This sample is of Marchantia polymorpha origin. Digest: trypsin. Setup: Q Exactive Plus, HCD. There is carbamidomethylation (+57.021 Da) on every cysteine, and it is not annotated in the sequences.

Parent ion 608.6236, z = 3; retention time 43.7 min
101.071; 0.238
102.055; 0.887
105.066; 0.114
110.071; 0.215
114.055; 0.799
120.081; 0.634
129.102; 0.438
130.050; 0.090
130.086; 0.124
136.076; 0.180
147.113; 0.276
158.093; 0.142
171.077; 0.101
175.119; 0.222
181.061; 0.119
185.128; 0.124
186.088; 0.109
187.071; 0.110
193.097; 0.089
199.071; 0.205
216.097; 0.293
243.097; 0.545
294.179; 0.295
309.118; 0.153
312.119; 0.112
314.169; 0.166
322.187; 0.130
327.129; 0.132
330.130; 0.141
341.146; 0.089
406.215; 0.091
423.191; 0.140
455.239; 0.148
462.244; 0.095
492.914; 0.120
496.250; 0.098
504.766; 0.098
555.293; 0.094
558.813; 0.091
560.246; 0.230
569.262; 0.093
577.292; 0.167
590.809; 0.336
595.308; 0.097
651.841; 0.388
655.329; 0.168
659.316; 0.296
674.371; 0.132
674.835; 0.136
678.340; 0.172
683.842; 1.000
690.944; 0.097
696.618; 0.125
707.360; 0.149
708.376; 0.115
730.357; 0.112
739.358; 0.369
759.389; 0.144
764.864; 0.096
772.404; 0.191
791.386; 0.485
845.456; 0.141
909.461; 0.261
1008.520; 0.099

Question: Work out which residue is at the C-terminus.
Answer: The residue is lysine (K).

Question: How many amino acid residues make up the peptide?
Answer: 16 residues in total.

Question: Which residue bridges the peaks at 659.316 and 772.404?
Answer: A gap of 113.088 fits leucine or isoleucine (L/I), residue mass 113.084.

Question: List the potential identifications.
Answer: [Acetyl]-AESQGEATVHIVHM[Oxidation]EK
Probability: 99%

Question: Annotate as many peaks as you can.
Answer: immonium Q at 101.071, immonium E at 102.055, immonium H at 110.071, b1 at 114.055, y1-18 at 129.102, y1-17 at 130.086, y1 at 147.113, internal QG-28 at 158.093, internal QG at 186.088, internal GE at 187.071, internal SQ at 216.097, b2 at 243.097, b3-18 at 312.119, b3 at 330.130, y3 at 423.191, y7^2 at 455.239, y8-17^2 at 496.250, y8^2 at 504.766, y9^2 at 555.293, y10-64^2 at 558.813, y4 at 560.246, y10^2 at 590.809, y12-64^2 at 651.841, y11^2 at 655.329, y5 at 659.316, y12-18^2 at 674.835, y12^2 at 683.842, y13-17^2 at 739.358, y14-64^2 at 759.389, y6 at 772.404, y14^2 at 791.386, y7-64 at 845.456, y7 at 909.461, y8 at 1008.520